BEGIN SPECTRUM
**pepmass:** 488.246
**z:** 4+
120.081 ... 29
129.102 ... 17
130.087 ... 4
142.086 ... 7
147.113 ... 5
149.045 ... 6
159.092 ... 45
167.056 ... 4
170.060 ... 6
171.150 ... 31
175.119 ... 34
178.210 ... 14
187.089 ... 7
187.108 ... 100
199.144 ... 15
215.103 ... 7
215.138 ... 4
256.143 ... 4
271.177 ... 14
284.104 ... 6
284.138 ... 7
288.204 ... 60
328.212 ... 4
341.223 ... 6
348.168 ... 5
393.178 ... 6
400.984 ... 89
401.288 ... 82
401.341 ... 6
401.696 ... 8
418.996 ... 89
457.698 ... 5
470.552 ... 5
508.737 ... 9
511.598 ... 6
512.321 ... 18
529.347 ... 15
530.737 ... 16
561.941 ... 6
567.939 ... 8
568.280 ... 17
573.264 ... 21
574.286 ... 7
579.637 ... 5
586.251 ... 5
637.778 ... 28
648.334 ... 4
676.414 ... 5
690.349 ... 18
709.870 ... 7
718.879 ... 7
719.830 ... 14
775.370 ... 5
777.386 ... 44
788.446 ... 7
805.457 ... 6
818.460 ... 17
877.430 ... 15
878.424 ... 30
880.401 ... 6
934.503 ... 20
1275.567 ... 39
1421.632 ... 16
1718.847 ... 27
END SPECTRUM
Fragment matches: 187.11 (a2) | 401.29 (y3) | 288.20 (y2) | 159.09 (imm(W)) | 175.12 (y1) | 120.08 (imm(F)) | 637.78 (b10 2+) | 1718.85 (y13-NH3) | 573.26 (b9 2+) | 934.50 (y7) | 512.32 (y4-NH3) | 1421.63 (b11) | 529.35 (y4) | 271.18 (y2-NH3) | 508.74 (b8 2+) | 709.87 (y11-NH3 2+) | 215.10 (b2) | 805.46 (y6) | 676.41 (y5)
Peptide: DVWNHNLHEEFQIIR
Est. probability: 99%
Also possible: none in contention
Chemical formula: C88H128N26O25
Calculated mass: 1948.9544 Da
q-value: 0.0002
Stretches of unproven order: D1-V2, W3-H8

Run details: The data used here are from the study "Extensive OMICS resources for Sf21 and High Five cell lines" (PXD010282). Species in the dataset: Spodoptera frugiperda and Trichoplusia ni. Experimental condition: strain: High Five; material: cells; extract: tryptic peptides, high pH reversed-phase prefractionated; method: MaxQuant Andromeda peak list, HCD FTMS. Digestion enzyme: trypsin. The software merged each recognised isotope cluster into one peak at charge 1.